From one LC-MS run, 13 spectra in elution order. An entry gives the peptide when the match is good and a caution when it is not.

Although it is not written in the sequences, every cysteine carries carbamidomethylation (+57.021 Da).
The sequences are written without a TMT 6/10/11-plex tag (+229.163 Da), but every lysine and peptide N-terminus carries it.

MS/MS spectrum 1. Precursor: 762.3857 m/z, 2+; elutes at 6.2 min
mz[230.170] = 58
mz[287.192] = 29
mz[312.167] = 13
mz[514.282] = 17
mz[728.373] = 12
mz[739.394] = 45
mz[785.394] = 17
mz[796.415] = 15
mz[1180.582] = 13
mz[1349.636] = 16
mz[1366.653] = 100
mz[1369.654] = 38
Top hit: GGP(ox)GPQGPSGASGPR 0.40
Peak assignments:
cleaved tag 230.17
b(1)+ 287.19
y(3)-NH3+ 312.17
b(4)+ 514.28
y(8)+ 728.37
b(6)+ 739.39
y(9)+ 785.39
b(7)+ 796.42
y(13)+ 1180.58

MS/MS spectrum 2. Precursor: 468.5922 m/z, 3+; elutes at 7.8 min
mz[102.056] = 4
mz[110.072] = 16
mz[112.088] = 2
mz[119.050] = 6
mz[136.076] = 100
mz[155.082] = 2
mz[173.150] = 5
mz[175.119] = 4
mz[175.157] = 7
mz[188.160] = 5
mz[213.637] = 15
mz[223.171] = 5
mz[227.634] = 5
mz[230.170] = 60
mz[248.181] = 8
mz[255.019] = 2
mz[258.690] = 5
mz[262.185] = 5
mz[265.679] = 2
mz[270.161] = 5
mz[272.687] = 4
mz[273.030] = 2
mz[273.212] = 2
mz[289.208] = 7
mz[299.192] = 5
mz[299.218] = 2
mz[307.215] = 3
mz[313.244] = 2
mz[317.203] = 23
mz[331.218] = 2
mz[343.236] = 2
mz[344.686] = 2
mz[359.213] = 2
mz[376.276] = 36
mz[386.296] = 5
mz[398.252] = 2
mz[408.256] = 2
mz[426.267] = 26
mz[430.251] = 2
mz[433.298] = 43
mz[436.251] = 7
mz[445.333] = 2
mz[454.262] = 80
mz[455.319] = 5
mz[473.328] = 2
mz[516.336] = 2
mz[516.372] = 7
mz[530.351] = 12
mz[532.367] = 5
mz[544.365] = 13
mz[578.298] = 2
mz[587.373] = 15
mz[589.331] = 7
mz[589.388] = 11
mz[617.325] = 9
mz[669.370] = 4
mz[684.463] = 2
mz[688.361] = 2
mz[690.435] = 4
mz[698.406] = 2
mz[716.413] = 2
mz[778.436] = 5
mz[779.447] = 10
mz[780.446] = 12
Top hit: SHYAEGPGK 0.99
Monoisotopic mass: 1402.7611 Da
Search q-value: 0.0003
Protein: Cytochrome c oxidase subunit 7C, mitochondrial (cox7c, Q6PBP0)
Protein positions: 17-25
Organism: Danio rerio
Specificity: one end was not made by the enzyme
Peak assignments:
Imm-E 102.06
Imm-H 110.07
Imm-Y 136.08
int. GP 155.08
b(2)++ 227.63
cleaved tag 230.17
y(3)++ 265.68
a(1)+ 289.21
b(1)+ 317.20
b(4)++ 344.69
y(1)+ 376.28
a(2)+ 426.27
y(2)+ 433.30
b(2)-H2O+ 436.25
b(2)+ 454.26
y(3)+ 530.35
y(4)+ 587.37
a(3)+ 589.33
b(3)+ 617.33
b(4)+ 688.36
y(5)-H2O+ 698.41
y(5)+ 716.41

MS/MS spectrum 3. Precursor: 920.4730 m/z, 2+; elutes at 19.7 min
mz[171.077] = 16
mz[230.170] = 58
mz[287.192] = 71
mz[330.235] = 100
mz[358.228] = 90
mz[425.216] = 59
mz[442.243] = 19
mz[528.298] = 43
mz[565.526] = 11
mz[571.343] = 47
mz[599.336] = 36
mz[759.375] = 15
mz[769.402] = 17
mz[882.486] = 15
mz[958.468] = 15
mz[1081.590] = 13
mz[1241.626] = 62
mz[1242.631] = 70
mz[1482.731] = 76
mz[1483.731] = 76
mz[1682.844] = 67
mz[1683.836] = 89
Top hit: GAP(ox)GAP(ox)GIAGAP(ox)GFP(ox)GPR 0.35
Peak assignments:
int. P(ox)G 171.08
cleaved tag 230.17
b(1)+ 287.19
a(2)+ 330.24
b(2)+ 358.23
y(4)-NH3+ 425.22
y(4)+ 442.24
b(4)+ 528.30
a(5)+ 571.34
b(5)+ 599.34
y(7)+ 759.38
b(7)+ 769.40
b(8)+ 882.49
y(10)+ 958.47
b(11)+ 1081.59
y(13)+ 1241.63
y(13)+ iso1 1242.63
y(16)+ 1482.73
y(16)+ iso1 1483.73

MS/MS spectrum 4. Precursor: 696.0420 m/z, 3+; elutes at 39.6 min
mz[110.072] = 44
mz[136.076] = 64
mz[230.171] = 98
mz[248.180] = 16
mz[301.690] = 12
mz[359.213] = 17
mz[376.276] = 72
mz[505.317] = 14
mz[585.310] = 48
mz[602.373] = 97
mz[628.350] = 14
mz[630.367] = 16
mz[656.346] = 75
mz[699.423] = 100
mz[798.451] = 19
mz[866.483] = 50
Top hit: EPEAPILYEDPPEK picked at isotope +1 0.99
Monoisotopic mass: 2084.1083 Da
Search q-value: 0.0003
Protein: DNA repair nuclease APEX1 (apex1, A0MTA1)
Protein positions: 31-44
Organism: Danio rerio
Peak assignments:
Imm-Y 136.08
cleaved tag 230.17
y(3)++ 301.69
b(1)+ 359.21
y(1)+ 376.28
y(2)+ 505.32
b(3)+ 585.31
y(3)+ 602.37
a(4)+ 628.35
b(4)+ 656.35
y(4)+ 699.42
b(6)+ 866.48

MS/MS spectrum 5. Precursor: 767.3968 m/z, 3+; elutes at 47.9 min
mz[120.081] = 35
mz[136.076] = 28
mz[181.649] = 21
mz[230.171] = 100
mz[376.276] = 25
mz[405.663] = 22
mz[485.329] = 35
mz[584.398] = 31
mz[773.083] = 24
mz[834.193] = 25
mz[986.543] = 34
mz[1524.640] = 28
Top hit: IAAVGTEDFCPPGYNTK picked at isotope +2 0.90
Monoisotopic mass: 2297.1768 Da
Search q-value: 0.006
Protein: Decorin (dcn, Q803T1)
Protein positions: 316-332
Organism: Danio rerio
Peak assignments:
Imm-F 120.08
Imm-Y 136.08
cleaved tag 230.17
y(1)+ 376.28
b(3)+ 485.33
b(4)+ 584.40
b(8)+ 986.54

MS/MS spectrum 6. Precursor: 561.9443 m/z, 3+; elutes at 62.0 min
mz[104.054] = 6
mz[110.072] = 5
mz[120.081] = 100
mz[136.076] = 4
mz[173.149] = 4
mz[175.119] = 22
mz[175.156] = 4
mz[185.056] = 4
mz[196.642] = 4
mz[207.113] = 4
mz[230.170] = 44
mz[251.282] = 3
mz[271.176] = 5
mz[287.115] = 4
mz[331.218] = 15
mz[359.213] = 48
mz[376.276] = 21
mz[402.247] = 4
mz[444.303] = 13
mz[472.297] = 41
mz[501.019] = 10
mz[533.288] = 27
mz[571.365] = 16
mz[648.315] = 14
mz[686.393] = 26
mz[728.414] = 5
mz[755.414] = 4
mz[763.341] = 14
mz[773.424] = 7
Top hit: EIVDSFDDMNLR picked at isotope +1 0.99
Monoisotopic mass: 1681.8184 Da
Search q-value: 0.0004
Peak assignments:
Imm-M 104.05
Imm-F 120.08
y(1)+ 175.12
cleaved tag 230.17
y(2)-NH3+ 271.18
a(1)+ 331.22
b(1)+ 359.21
y(3)+ 402.25
a(2)+ 444.30
b(2)+ 472.30
y(4)+ 533.29
b(3)+ 571.37
y(5)+ 648.32
b(4)+ 686.39
b(5)-H2O+ 755.41
y(6)+ 763.34
b(5)+ 773.42

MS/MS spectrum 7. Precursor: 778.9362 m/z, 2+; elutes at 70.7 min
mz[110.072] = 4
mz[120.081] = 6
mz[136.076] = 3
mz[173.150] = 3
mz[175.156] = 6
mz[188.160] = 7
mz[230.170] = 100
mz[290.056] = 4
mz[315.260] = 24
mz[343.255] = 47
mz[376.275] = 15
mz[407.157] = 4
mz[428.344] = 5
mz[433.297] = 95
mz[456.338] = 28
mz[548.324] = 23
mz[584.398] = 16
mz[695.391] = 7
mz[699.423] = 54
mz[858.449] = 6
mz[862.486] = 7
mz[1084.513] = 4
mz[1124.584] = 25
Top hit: LLQDYFN(deam)GK 0.99
Monoisotopic mass: 1555.8652 Da
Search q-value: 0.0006
Protein: Heat shock cognate 71 kDa protein (hspa8, Q90473)
Protein positions: 349-357
Organism: Danio rerio
Peak assignments:
Imm-F 120.08
Imm-Y 136.08
cleaved tag 230.17
a(1)+ 315.26
b(1)+ 343.26
y(1)+ 376.28
int. QDY 407.16
a(2)+ 428.34
y(2)+ 433.30
b(2)+ 456.34
y(3)+ 548.32
b(3)+ 584.40
y(4)+ 695.39
b(4)+ 699.42
y(5)+ 858.45
b(5)+ 862.49
y(7)-NH3+ 1084.51
b(7)+ 1124.58

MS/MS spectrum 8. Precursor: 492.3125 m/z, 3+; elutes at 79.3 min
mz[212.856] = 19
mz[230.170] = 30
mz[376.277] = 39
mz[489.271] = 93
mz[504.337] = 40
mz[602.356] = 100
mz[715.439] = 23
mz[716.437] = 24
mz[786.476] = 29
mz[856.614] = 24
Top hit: VCLLAALQK picked at isotope +1 0.99
Monoisotopic mass: 1472.9155 Da
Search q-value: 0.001
Protein: Piwi-like protein 2 (piwil2, A2CEI6)
Protein positions: 863-871
Organism: Danio rerio
Peak assignments:
cleaved tag 230.17
y(1)+ 376.28
b(2)+ 489.27
y(2)+ 504.34
b(3)+ 602.36
b(4)+ 715.44
b(4)+ iso1 716.44
b(5)+ 786.48

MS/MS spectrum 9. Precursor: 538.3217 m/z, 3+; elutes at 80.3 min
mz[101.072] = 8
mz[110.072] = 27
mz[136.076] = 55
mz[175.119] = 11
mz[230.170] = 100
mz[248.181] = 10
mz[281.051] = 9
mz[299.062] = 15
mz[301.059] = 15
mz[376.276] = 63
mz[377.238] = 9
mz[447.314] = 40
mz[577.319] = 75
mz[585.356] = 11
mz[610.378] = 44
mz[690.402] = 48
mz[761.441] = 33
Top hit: FAELAQIYAK picked at isotope +1 0.99
Monoisotopic mass: 1610.9438 Da
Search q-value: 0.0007
Protein: Omega-amidase NIT2 (nit2, Q4VBV9)
Protein positions: 158-167
Organism: Danio rerio
Peak assignments:
Imm-Q 101.07
Imm-Y 136.08
cleaved tag 230.17
y(1)+ 376.28
b(1)+ 377.24
y(2)+ 447.31
b(3)+ 577.32
y(3)+ 610.38
b(4)+ 690.40
b(5)+ 761.44

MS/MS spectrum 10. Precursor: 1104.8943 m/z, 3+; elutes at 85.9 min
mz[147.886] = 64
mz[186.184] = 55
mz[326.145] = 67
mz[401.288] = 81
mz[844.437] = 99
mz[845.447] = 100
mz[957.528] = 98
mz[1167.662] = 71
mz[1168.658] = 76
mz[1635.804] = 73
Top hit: N(deam)GLPTMIPIPNNNAALGTSTEMSQNDIIR 0.45
Peak assignments:
int. PNN 326.15
y(3)+ 401.29
b(6)+ 844.44
y(7)+ 845.45
b(7)+ 957.53
b(9)+ 1167.66
b(9)+ iso1 1168.66
y(15)+ 1635.80

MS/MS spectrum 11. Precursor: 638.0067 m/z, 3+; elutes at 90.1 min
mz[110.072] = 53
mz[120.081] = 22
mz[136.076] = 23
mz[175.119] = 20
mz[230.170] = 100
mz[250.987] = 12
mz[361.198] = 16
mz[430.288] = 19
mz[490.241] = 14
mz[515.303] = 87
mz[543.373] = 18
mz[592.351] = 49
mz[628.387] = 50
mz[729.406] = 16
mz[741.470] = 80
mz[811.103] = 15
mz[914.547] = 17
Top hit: VADLLM(ox)YMHSKE picked at isotope +1 0.45 or VADLLMYM(ox)HSKE picked at isotope +1 0.45
Protein: Glyceraldehyde-3-phosphate dehydrogenase 2 (gapdh-2, Q5MJ86)
Protein positions: 324-335
Organism: Danio rerio
Peak assignments under the best match:
Imm-H 110.07
Imm-Y 136.08
cleaved tag 230.17
b(3)+ 515.30
y(3)+ 592.35
b(4)+ 628.39
y(4)+ 729.41
b(5)+ 741.47

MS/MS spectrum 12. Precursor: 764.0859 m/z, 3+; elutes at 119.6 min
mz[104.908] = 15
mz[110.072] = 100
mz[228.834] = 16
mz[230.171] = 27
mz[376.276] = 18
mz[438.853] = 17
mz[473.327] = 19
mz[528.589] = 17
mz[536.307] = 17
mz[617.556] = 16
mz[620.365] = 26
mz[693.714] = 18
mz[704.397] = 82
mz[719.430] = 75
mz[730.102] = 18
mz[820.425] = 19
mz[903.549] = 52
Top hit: TAAFVLAMLSHVDPACK picked at isotope +1 0.90
Monoisotopic mass: 2288.2427 Da
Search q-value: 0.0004
Protein: RNA helicase (ddx19a, B3DFU8)
Protein positions: 137-153
Organism: Danio rerio
Peak assignments:
Imm-H 110.07
cleaved tag 230.17
y(1)+ 376.28
y(2)+ 536.31
b(4)+ 620.37
y(4)+ 704.40
b(5)+ 719.43
b(7)+ 903.55

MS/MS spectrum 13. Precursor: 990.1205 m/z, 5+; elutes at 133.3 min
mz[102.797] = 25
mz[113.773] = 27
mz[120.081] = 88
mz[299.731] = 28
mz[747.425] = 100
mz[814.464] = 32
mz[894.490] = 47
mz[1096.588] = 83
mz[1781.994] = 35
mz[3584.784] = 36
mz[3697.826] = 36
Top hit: FLAGEFTTPEFIQTLVVALQMVTADLETIQMTYSLATHEK picked at isotope +1 0.50
Peak assignments:
Imm-F 120.08
b(5)+ 747.43
y(5)+ 814.46
b(6)+ 894.49
b(8)+ 1096.59

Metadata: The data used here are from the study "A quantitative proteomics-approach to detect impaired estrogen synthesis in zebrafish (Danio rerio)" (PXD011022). Sample origin: Danio rerio. Recorded for this sample: material: testis; time: 21 days exposure. Enzyme: trypsin. Spectra were acquired on Q Exactive.